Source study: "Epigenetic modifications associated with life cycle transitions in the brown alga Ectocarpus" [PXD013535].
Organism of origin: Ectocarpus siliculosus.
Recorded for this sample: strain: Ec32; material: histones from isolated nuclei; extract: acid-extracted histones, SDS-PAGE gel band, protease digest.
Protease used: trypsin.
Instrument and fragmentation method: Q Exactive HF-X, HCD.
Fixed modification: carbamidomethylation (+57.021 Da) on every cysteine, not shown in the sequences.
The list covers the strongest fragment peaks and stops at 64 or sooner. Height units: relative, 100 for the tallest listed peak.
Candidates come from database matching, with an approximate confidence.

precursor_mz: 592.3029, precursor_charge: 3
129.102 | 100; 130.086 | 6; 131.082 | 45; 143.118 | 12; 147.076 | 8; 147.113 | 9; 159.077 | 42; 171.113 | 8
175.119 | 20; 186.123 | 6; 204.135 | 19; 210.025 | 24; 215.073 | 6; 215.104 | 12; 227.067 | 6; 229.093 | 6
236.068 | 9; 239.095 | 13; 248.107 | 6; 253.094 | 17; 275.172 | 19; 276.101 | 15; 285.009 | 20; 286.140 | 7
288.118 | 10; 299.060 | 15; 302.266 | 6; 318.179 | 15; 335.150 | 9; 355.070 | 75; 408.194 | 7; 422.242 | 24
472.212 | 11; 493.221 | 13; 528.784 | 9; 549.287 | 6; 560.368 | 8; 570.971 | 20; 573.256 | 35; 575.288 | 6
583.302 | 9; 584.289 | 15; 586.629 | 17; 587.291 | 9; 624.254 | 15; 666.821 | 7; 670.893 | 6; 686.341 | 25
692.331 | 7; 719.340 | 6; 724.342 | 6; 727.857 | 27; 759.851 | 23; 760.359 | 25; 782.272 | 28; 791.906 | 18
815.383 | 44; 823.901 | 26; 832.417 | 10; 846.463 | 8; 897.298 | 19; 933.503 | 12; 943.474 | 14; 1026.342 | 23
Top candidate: KKADM[Oxidation]ELKEITHCR
Posterior probability: 99%
Modifications: oxidation on M5; Formula: C73H127N23O24S2; Theoretical neutral mass: 1773.8866 Da; Precursor mass error: +0.2 ppm; Backbone bonds with an ion: 12 of 13; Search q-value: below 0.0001; Protein's organism: Ectocarpus siliculosus; Stretches of unproven order: M5-E6
Interpreted peaks:
  129.102 b2(2+)
  175.119 y1
  335.150 y2
  408.194 y6(2+)
  472.212 y3
  528.784 y8(2+)
  570.971 p-CH4SO(3+)
  573.256 y4
  586.629 p-NH3(3+)
  666.821 y10(2+)
  686.341 y5
  719.340 b6
  724.342 y11(2+)
  727.857 y12-CH4SO(2+)
  759.851 y12(2+)
  760.359 y12(2+) iso1
  791.906 y13-CH4SO(2+)
  815.383 y6
  823.901 y13(2+)
  832.417 b7
  943.474 y7